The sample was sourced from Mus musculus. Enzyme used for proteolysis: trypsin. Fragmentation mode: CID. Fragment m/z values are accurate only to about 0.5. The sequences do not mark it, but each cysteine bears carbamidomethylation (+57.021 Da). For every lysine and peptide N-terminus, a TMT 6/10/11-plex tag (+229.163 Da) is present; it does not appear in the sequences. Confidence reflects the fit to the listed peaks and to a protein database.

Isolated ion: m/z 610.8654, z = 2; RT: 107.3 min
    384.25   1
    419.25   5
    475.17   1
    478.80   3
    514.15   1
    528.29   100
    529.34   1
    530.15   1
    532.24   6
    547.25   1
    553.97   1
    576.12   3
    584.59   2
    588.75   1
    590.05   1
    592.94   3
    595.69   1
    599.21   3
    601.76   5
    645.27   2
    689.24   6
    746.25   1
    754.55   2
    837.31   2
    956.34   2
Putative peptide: AQFIGPLVF [90%]
Chemical formula: C58[13C]4H94N11[15N]O13; Calculated mass: 1219.7168 Da; Precursor error: -0.4 ppm; Cleavages seen: 4 of 8; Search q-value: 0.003; Protein: Phosducin-like protein 3 (Pdcl3, Q8BVF2); Species: Mus musculus; Observed mass: 1219.716 Da; Peptide ends: one end was not made by the enzyme; Stretches of unproven order: A1-F3, P6-L7, V8-F9
Assigned peaks: 689.24: b4+, 532.24: y5+, 601.76: prec-H2O++, 576.12: b3+, 645.27: y6+, 956.34: b7+, 746.25: b5+